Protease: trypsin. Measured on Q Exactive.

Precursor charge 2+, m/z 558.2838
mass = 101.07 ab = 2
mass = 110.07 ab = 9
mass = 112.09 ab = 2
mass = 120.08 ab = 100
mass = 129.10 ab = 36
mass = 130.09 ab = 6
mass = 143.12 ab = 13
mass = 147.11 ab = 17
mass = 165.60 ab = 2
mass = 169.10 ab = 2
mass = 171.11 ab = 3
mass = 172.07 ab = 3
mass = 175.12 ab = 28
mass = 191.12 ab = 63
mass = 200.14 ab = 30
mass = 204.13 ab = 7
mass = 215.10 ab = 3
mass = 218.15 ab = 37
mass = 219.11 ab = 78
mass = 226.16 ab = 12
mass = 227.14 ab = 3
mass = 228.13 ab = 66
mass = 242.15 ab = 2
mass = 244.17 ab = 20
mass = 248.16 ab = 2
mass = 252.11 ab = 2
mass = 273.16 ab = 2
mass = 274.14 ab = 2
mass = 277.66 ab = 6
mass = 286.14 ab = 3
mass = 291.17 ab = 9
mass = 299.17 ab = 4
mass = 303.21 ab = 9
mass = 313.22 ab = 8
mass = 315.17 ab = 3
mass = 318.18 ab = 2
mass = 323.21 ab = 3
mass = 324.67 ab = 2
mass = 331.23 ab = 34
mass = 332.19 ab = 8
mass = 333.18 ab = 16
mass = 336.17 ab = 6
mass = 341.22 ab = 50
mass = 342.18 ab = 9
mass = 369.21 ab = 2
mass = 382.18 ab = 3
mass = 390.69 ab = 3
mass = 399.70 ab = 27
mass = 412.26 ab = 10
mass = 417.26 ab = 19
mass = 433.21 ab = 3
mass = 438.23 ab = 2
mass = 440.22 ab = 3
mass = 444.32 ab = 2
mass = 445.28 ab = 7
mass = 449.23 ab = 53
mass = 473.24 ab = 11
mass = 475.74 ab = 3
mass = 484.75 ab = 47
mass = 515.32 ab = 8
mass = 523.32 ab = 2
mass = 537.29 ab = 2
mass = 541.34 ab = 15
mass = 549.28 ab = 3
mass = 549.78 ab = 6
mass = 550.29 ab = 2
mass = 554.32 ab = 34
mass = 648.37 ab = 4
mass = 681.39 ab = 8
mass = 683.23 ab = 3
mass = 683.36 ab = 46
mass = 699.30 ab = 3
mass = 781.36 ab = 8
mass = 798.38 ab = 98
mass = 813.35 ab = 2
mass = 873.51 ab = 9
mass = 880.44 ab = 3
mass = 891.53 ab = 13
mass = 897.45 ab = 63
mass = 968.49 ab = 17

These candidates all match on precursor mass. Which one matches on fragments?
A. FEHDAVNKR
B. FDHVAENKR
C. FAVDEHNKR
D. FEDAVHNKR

C, peptide FAVDEHNKR.

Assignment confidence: 99%
Peak assignments: 120.08 -> immonium F, 798.38 -> y(6), 219.11 -> b(2), 191.12 -> a(2), 897.45 -> y(7), 449.23 -> y(7)++, 484.75 -> y(8)++, 683.36 -> y(5), 554.32 -> y(4), 175.12 -> y(1), 399.70 -> y(6)++, 417.26 -> y(3), 968.49 -> y(8), 333.18 -> y(5)-H2O++, 143.12 -> int. AV-CO, 342.18 -> y(5)++, 303.21 -> y(2), 110.07 -> immonium H, 781.36 -> y(6)-NH3, 277.66 -> y(4)++, 440.22 -> y(7)-H2O++, 215.10 -> int. VD, 433.21 -> b(4), 171.11 -> int. AV, 286.14 -> int. AVD, 475.74 -> y(8)-H2O++, 549.28 -> prec-H2O++, 390.69 -> y(6)-H2O++, 537.29 -> y(4)-NH3, 252.11 -> int. HN, 318.18 -> b(3), 813.35 -> b(7), 112.09 -> immonium R-NH3